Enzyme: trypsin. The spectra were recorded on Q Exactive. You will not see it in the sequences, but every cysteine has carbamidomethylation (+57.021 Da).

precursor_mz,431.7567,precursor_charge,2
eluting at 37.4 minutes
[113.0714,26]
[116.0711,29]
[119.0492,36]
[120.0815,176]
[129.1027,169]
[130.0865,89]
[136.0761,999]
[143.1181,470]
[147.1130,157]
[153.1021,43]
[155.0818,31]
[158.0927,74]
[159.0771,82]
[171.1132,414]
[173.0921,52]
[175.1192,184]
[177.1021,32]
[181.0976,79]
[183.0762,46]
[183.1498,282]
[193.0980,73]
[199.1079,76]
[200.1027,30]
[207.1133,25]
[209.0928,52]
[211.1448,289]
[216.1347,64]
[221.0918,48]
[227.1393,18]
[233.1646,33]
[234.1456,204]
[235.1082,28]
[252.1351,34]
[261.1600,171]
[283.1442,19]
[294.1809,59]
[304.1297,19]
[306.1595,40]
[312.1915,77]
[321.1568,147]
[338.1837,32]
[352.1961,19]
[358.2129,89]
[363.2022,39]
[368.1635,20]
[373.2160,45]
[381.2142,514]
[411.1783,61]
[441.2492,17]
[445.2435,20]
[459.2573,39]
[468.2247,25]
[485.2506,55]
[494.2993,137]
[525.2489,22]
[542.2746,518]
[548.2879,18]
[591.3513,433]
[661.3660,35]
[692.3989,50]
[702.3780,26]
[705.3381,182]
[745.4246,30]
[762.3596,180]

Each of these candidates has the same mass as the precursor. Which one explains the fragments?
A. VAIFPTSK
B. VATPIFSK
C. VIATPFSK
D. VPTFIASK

Result: B, VATPIFSK.

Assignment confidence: firm
Marked peaks: 381.2142 = y(3), 143.1181 = a(2), 591.3513 = y(5), 171.1132 = b(2), 234.1456 = y(2), 120.0815 = imm. F, 129.1027 = y(1)-18, 147.1130 = y(1), 494.2993 = y(4), 358.2129 = int. PIF, 130.0865 = y(1)-17, 312.1915 = int. TPI, 216.1347 = y(2)-18, 294.1809 = int. TPI-18, 692.3989 = y(6), 373.2160 = y(7)-18^2, 153.1021 = b(2)-18, 363.2022 = y(3)-18, 745.4246 = y(7)-18, 445.2435 = int. PIFS
Apparently also in the isolation window: TGYGFYR [z=2] - 159.0771 = b(2), 175.1192 = y(1), 338.1837 = y(2), 485.2506 = y(3), 542.2746 = y(4), 705.3381 = y(5), 762.3596 = y(6)